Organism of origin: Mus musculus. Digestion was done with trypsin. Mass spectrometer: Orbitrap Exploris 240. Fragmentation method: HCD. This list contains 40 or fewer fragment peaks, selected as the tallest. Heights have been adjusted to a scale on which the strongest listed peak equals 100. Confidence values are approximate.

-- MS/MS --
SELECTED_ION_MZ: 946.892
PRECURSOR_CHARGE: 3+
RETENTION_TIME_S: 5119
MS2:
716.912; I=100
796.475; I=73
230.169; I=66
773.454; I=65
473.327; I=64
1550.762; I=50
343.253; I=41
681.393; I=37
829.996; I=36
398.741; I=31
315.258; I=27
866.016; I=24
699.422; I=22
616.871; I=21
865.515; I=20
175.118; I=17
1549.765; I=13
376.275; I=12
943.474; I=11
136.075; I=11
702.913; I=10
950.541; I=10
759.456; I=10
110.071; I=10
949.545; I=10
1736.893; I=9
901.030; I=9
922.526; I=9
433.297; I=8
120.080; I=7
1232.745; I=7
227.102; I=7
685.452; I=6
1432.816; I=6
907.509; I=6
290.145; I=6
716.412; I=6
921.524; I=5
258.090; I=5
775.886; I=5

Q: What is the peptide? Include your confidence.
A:
#1 [TMT6plex]-GLK[TMT6plex]NVFDEAILAALEPPEPK[TMT6plex] (prob. 99%)

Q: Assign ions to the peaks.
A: 716.912: b9++; 796.475: y5; 230.169: intact tag; 773.454: b10++; 473.327: y2; 681.393: b8++; 829.996: b11++; 398.741: y5++; 866.016: b12++ isotope; 699.422: y4; 616.871: b7++; 865.515: b12++; 376.275: y1; 901.030: b13++; 120.080: immonium F; 1232.745: b7; 227.102: int EP; 1432.816: b9; 907.509: y6-H2O

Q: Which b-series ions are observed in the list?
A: b7, b8, b9, b10, b11, b12 and b13.

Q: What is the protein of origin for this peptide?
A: Cell division control protein 42 homolog (Cdc42, P60766), residues 164 to 183.